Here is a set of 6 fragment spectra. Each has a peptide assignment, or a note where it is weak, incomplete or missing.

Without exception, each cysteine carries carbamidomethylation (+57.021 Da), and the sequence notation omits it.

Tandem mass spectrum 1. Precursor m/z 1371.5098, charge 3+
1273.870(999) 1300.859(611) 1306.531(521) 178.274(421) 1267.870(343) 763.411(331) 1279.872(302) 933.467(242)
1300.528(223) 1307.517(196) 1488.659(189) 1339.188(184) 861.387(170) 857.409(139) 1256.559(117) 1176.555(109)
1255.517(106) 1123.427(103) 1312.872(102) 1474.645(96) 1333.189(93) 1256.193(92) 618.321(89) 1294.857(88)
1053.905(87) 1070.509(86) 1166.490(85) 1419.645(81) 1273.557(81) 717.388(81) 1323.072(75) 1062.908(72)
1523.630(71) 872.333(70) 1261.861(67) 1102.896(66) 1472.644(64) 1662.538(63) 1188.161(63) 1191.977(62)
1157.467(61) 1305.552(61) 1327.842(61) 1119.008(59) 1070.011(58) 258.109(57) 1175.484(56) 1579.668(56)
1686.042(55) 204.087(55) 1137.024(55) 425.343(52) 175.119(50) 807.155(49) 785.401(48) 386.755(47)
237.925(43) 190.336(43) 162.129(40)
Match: unknown
Measured neutral mass: 4111.508 Da

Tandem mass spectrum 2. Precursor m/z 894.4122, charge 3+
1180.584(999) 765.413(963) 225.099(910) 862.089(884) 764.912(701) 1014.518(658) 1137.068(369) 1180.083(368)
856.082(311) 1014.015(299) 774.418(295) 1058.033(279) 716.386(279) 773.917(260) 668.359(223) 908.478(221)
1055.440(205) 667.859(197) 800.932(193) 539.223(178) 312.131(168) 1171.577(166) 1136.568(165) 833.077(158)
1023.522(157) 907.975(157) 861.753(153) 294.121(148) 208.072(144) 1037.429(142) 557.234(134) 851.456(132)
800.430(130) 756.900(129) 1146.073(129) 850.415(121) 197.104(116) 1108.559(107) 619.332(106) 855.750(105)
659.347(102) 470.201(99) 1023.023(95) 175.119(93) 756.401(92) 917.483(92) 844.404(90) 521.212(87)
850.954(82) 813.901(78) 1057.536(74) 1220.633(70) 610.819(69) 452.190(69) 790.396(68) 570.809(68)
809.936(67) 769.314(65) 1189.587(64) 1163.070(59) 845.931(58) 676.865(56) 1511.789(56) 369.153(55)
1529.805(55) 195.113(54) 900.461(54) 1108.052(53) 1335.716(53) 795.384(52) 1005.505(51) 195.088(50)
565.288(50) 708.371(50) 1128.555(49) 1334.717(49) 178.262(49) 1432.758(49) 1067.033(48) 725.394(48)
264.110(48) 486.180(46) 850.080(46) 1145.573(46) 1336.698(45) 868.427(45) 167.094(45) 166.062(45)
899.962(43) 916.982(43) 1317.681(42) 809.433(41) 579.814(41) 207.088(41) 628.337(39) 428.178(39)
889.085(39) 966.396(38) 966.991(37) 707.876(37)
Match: SHSGTSPDNTAPPPPPPRPQPS[Phospho]HSR
Reliability: 60%
Close rivals: SHSGTSPDNTAPPPPPPRPQPSHS[Phospho]R, probability 35%
Too few site-determining ions to place the modification firmly.
Measured neutral mass: 2680.215 Da
What each peak is, taking the likeliest candidate: 1180.58 is y23-H3PO4++ 13C | 765.41 is y14-H3PO4++ 13C | 225.10 is b2 | 764.91 is y14-H3PO4++ | 1014.52 is y19-H3PO4++ 13C | 1137.07 is y22-H3PO4++ 13C | 1180.08 is y23-H3PO4++ | 1014.02 is y19-H3PO4++ | 716.39 is y13-H3PO4++ | 668.36 is y12-H3PO4++ 13C | 908.48 is y17-H3PO4++ 13C | 1055.44 is b11 | 667.86 is y12-H3PO4++ | 800.93 is y15-H3PO4++ 13C | 539.22 is b6-H2O | 312.13 is b3 | 1136.57 is y22-H3PO4++ | 907.98 is y17-H3PO4++ | 861.75 is parent-H3PO4+++ | 294.12 is b3-H2O | 1037.43 is b11-H2O | 557.23 is b6 | 851.46 is y16-H3PO4++ 13C | 800.43 is y15-H3PO4++ | 197.10 is a2 | 1108.56 is y21-H3PO4++ 13C | 619.33 is y11-H3PO4++ | 470.20 is b5 | 175.12 is y1 | 850.95 is y16-H3PO4++ | 813.90 is y14++ | 1057.54 is y20-H3PO4++ | 452.19 is b5-H2O | 790.40 is y7-H3PO4 | 570.81 is y10-H3PO4++ | 769.31 is b8 | 369.15 is b4 | 1108.05 is y21-H3PO4++ | 1335.72 is y12-H3PO4 13C | 565.29 is y5-H3PO4 | 1334.72 is y12-H3PO4 | 1336.70 is y12-H3PO4 13C2 | 207.09 is b2-H2O | 428.18 is int PDNT | 966.40 is b10-H2O

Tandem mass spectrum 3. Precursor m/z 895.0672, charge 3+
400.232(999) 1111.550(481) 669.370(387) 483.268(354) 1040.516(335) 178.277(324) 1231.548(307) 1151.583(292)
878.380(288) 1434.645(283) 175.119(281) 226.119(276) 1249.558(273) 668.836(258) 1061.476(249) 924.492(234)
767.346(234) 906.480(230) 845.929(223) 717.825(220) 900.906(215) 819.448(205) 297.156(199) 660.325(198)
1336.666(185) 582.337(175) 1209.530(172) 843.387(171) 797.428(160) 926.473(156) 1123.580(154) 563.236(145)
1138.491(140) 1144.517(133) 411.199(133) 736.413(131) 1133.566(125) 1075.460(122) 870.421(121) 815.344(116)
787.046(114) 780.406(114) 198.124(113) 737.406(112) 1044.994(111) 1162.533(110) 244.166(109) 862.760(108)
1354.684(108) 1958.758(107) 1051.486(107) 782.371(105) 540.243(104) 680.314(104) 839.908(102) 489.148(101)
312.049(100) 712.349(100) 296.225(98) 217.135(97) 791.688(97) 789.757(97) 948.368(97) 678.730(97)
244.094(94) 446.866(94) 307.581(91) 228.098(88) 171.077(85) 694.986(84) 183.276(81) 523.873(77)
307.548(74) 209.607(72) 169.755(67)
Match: SGT[Phospho]PPRQGSITSPQANEQSVT[Phospho]PQR
Reliability: 70%
Close rivals: S[Phospho]GTPPRQGSITSPQANEQSVT[Phospho]PQR, probability 15%; SGTPPRQGS[Phospho]ITSPQANEQSVT[Phospho]PQR, probability 10%
Too few site-determining ions to place the modification firmly.
Measured neutral mass: 2682.180 Da
What each peak is, taking the likeliest candidate: 400.23 is y3 | 1111.55 is y10-H3PO4 | 669.37 is y6-H3PO4 | 483.27 is y4-H3PO4 | 1040.52 is y9-H3PO4 | 1231.55 is b12-H2O | 1151.58 is b12-H3PO4 | 878.38 is y7-NH3 | 1434.65 is y12 | 175.12 is y1 | 226.12 is int PQ | 1249.56 is b12 | 668.84 is y12-H3PO4++ | 1061.48 is b10 | 767.35 is y6 | 717.83 is y12++ | 297.16 is int PQA | 1336.67 is y12-H3PO4 | 582.34 is y5-H3PO4 | 1209.53 is y10 | 797.43 is y7-H3PO4 | 926.47 is y8-H3PO4 | 563.24 is y4-H2O | 1138.49 is y9 | 1144.52 is b11-H2O | 411.20 is int PQAN | 198.12 is int PQ-CO | 1162.53 is b11 | 540.24 is int PQANE | 680.31 is y5 | 712.35 is y13-H3PO4++ | 244.09 is int NE | 228.10 is b3-H3PO4

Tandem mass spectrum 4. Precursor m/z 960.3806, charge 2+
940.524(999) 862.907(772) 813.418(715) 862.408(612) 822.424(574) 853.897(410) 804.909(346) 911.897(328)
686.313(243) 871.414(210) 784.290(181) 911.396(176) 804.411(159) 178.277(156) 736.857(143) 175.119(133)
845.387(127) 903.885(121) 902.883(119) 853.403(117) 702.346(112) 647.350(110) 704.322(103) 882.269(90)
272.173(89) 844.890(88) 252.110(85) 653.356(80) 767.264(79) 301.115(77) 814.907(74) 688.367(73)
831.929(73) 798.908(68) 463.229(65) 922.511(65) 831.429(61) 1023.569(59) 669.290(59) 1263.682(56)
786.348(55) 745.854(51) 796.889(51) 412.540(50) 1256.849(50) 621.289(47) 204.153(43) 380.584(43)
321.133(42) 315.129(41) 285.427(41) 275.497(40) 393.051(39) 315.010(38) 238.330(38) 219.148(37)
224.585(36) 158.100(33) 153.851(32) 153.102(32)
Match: not identified
Measured neutral mass: 1918.747 Da

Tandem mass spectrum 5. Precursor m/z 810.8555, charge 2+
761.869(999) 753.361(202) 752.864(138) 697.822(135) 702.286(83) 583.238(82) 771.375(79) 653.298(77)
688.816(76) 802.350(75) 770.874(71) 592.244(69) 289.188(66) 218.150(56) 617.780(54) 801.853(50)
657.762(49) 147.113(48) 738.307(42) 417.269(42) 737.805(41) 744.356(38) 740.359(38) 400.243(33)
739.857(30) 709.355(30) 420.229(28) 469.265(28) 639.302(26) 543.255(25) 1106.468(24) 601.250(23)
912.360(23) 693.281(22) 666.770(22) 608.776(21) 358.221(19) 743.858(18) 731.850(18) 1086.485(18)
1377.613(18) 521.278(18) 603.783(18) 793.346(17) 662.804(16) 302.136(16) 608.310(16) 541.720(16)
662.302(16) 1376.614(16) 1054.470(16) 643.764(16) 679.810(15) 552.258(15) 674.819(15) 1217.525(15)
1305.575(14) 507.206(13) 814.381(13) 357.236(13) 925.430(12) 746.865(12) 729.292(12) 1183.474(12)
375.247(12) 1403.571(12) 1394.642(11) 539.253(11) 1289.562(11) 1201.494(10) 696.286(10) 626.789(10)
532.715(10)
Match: RSRS[Phospho]ESETSTMAAK
Reliability: 85%
Close rivals: RS[Phospho]RSESETSTMAAK, probability 15%
Too few site-determining ions to place the modification firmly.
Calculated mass: 1619.6974 Da; Measured neutral mass: 1619.696 Da
What each peak is, taking the likeliest candidate: 761.87 is parent-H3PO4++ | 702.29 is b12++ | 653.30 is b12-H3PO4++ | 688.82 is b13-H3PO4++ | 802.35 is parent-NH3++ | 592.24 is b10-H2O++ | 289.19 is y3 | 218.15 is y2 | 617.78 is b11-H3PO4++ | 801.85 is parent-H2O++ | 657.76 is b11-H2O++ | 147.11 is y1 | 738.31 is b13++ 13C | 737.81 is b13++ | 400.24 is b3 | 709.36 is y7 | 420.23 is y4 | 469.27 is b4-H3PO4 | 601.25 is b10++ | 912.36 is b7 | 693.28 is b12-H2O++ | 666.77 is b11++ | 1377.61 is b13-H3PO4 13C | 521.28 is y5 | 608.31 is y6 | 541.72 is b9-H2O++ | 1376.61 is b13-H3PO4 | 1054.47 is y10 | 552.26 is b10-H3PO4++ | 1305.58 is b12-H3PO4 | 507.21 is b8++ | 814.38 is b7-H3PO4 | 925.43 is y9 | 729.29 is b13-NH3++ | 1183.47 is b10-H2O | 1403.57 is b12 | 1201.49 is b10 | 696.29 is b5

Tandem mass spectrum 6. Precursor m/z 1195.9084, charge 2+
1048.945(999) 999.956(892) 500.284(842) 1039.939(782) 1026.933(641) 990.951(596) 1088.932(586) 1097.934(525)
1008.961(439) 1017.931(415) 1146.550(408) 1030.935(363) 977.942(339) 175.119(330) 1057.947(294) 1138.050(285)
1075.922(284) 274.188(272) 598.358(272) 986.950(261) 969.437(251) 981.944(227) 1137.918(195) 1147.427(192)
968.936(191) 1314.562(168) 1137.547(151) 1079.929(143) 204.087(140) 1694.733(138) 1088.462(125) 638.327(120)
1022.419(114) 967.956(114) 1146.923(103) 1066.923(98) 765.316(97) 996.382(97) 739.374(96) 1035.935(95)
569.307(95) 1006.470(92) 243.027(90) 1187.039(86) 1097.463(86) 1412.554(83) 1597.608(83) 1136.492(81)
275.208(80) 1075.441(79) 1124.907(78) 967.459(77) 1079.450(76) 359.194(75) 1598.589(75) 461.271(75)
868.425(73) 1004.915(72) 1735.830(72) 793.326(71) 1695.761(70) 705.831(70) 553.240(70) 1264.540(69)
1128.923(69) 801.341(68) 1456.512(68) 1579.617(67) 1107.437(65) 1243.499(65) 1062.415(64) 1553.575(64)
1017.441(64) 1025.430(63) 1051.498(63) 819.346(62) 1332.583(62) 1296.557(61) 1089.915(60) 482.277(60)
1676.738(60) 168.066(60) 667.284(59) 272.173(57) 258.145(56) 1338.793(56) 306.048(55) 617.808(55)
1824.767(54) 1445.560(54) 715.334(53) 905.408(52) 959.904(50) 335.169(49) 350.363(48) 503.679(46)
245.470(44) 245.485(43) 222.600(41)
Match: unassigned
Measured neutral mass: 2389.802 Da

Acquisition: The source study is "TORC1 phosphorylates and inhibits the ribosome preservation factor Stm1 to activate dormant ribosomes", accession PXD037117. The study's record names Saccharomyces cerevisiae and Homo sapiens. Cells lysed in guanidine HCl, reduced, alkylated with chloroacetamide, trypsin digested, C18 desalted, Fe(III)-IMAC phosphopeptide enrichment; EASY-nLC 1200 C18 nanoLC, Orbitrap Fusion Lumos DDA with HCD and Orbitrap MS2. These spectra were measured on Orbitrap Fusion Lumos.